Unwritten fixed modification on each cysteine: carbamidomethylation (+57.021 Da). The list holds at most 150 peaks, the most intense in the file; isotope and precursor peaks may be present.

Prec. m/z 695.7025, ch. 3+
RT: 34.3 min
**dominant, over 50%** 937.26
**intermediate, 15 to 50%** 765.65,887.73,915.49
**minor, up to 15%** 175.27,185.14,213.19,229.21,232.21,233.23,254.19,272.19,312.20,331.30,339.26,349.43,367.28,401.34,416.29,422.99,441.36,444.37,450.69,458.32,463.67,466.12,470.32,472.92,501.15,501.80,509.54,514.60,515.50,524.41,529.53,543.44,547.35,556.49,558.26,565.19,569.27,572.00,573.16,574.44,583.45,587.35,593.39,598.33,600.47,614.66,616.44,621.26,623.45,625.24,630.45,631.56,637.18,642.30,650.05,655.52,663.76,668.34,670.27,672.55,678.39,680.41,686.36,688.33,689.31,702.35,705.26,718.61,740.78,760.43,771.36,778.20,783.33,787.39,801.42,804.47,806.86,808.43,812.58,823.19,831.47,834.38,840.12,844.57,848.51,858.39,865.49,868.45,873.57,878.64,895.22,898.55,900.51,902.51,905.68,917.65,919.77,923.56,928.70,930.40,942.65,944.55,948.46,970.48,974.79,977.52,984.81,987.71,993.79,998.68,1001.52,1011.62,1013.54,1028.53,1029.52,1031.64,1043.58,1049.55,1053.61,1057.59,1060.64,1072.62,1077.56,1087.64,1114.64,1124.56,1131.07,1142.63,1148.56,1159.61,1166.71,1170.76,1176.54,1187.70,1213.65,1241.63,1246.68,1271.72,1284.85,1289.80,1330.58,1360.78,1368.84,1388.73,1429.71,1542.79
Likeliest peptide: VIVEDGERDEVFPGVIVGR [near certain, 99%]
Molecular formula: C92H149N25O30
Calculated monoisotopic mass: 2084.0902 Da
Error: -2.2 ppm
Intensity explained: 52%
Bonds covered: 12 of 18
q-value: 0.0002
Explained peaks: 937.26: y17(2+); 887.73: y16(2+); 765.65: y14(2+); 1142.63: b10; 1241.63: b11; 823.19: y15(2+); 1388.73: b12; 349.43: y7(2+); 185.14: a2; 993.79: y18(2+); 600.47: y6; 213.19: b2; 844.57: y8; 444.37: y4; 572.00: b10(2+); 680.41: y7-NH3; 272.19: y5(2+); 672.55: y12(2+); 422.99: y8(2+); 1170.76: y11-NH3

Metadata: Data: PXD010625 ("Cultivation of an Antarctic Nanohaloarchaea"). Peptides were produced with trypsin as the protease. Data were collected on Orbitrap Fusion Lumos. MS2 resolution: low (0.5 m/z tolerance).